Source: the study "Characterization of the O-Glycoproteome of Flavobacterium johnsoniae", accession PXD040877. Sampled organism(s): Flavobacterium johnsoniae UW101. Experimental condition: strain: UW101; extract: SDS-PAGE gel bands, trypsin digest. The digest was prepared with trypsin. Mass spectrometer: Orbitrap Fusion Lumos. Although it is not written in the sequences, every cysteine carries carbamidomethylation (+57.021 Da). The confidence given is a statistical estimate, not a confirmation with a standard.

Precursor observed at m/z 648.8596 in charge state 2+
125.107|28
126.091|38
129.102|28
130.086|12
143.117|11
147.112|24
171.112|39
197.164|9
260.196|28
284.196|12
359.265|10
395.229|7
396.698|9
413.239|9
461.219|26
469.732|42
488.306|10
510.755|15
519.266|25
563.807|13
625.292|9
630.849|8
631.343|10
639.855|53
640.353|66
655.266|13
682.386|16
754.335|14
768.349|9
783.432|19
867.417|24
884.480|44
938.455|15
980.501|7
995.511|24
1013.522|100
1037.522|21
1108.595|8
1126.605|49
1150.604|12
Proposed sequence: (+42.01)-KLETTGHEVLK
Conf.: fairly confident, 90%
Close rivals: none close
Chemical formula: C57H97N15O19 | Calculated mass: 1295.7085 Da | Error: -3.0 ppm | Intensity explained: 82% | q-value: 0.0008 | From protein: Dihydrolipoyl dehydrogenase (Fjoh_4676, A5FAU2) | Position in protein: 426-436 | Species: Flavobacterium johnsoniae | Residues the ladder does not order: G6-H7
Fragment annotation: 129.102 [y1-18], 130.086 [y1-17], 143.117 [a1], 147.112 [y1], 171.112 [b1], 260.196 [y2], 284.196 [b2], 359.265 [y3], 395.229 [b3-18], 396.698 [b7-17(2+)], 413.239 [b3], 461.219 [b8-17(2+)], 469.732 [b8(2+)], 488.306 [y4], 510.755 [b9-17(2+)], 519.266 [b9(2+)], 563.807 [y10(2+)], 639.855 [p-18(2+)], 640.353 [p-17(2+)], 682.386 [y6], 783.432 [y7], 884.480 [y8], 938.455 [b8], 995.511 [y9-18], 1013.522 [y9], 1037.522 [b9], 1108.595 [y10-18], 1126.605 [y10], 1150.604 [b10]